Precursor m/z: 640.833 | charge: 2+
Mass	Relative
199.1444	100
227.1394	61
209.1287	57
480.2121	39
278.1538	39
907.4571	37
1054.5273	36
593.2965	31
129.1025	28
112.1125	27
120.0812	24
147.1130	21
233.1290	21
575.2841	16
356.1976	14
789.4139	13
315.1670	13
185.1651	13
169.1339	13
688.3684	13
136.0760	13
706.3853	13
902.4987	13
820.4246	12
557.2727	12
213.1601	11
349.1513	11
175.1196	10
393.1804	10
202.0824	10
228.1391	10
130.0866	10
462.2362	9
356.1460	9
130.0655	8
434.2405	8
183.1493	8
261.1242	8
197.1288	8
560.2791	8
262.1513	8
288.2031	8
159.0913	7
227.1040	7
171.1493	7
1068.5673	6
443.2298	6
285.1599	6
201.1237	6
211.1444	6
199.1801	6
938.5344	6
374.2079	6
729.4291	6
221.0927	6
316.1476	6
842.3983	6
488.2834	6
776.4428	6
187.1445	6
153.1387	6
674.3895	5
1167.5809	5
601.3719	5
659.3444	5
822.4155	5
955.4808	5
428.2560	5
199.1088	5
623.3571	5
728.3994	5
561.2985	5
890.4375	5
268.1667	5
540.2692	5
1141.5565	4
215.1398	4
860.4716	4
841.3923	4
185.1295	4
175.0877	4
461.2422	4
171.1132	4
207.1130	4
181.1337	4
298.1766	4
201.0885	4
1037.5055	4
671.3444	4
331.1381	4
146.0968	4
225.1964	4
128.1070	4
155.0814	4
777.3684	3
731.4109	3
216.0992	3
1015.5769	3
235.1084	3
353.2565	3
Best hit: [Delta:H(2)C(2)]-ISFSNIISDMK
Confidence: very likely
PTMs: an acetaldehyde adduct on the N-terminus; Calculated mass: 1279.6482 Da; Matched intensity: 63%; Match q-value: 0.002; From protein: Small ribosomal subunit protein mS31 (MRPS31, Q92665); Residues: 199-209; Measured neutral mass: 1279.651 Da
Matched peaks: y1 at 147.1130 | y2 at 278.1538 | y3 at 393.1804 | y4 at 480.2121 | y5 at 593.2965 | y6 at 706.3853 | y7 at 820.4246 | y8 at 907.4571 | y9 at 1054.5273 | y10 at 1141.5565 | b2 at 227.1394 | b3 at 374.2079 | b4 at 461.2422 | b5 at 575.2841 | b6 at 688.3684 | y1-H2O at 129.1025 | y1-NH3 at 130.0866 | y2-NH3 at 261.1242 | y8-NH3 at 890.4375 | y9-NH3 at 1037.5055 | b2-H2O at 209.1287 | b3-H2O at 356.1976 | b4-H2O at 443.2298 | b5-H2O at 557.2727 | b6-NH3 at 671.3444 | a1 at 112.1125 | a2 at 199.1444 | int. IS at 201.1237 | int. SN at 202.0824 | int. SF-CO at 207.1130 | int. SF at 235.1084 | int. SNI at 315.1670 | int. FSN-H2O at 331.1381 | int. FSN at 349.1513 | int. FSNI at 462.2362 | imm F at 120.0812

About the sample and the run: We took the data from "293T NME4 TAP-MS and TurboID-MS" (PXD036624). The sample derives from Homo sapiens. Conditions of this sample: strain: HEK293T; material: cells; treatment: bait: NME4. Protein digestion was performed with trypsin. The spectra come from Q Exactive HF, and fragmentation was by HCD.